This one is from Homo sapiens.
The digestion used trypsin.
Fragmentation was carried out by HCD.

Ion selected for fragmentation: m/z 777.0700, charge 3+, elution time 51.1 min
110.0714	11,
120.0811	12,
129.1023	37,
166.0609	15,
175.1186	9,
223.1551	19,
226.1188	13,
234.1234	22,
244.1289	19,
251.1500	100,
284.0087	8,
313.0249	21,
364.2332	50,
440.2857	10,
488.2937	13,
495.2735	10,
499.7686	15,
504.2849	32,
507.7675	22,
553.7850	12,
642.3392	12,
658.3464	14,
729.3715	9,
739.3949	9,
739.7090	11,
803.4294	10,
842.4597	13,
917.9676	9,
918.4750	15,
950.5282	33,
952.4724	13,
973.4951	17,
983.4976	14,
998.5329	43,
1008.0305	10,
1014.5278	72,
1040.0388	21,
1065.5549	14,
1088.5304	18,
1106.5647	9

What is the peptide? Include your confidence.
LHLMFSLMDKVPNGIEPM(+15.99)LK
Match probability: 0.90

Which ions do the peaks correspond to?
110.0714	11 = immonium H,
120.0811	12 = immonium F,
129.1023	37 = y1-H2O,
166.0609	15 = ?,
175.1186	9 = ?,
223.1551	19 = a2,
226.1188	13 = ?,
234.1234	22 = ?,
244.1289	19 = y4-NH3++,
251.1500	100 = b2,
284.0087	8 = ?,
313.0249	21 = ?,
364.2332	50 = b3,
440.2857	10 = y4-CH4SO,
488.2937	13 = ?,
495.2735	10 = b4,
499.7686	15 = ?,
504.2849	32 = y4,
507.7675	22 = y9++,
553.7850	12 = ?,
642.3392	12 = b5,
658.3464	14 = b11++,
729.3715	9 = b6,
739.3949	9 = ?,
739.7090	11 = ?,
803.4294	10 = y7,
842.4597	13 = b7,
917.9676	9 = y16++,
918.4750	15 = y16++ iso1,
950.5282	33 = y9-CH4SO,
952.4724	13 = ?,
973.4951	17 = b8,
983.4976	14 = y17++,
998.5329	43 = ?,
1008.0305	10 = y18-CH4SO++,
1014.5278	72 = y9,
1040.0388	21 = y18++,
1065.5549	14 = ?,
1088.5304	18 = b9,
1106.5647	9 = ?

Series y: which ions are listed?
y4, y7, y9, y16, y17 and y18.

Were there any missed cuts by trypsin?
The number of missed sites is 1: after K10.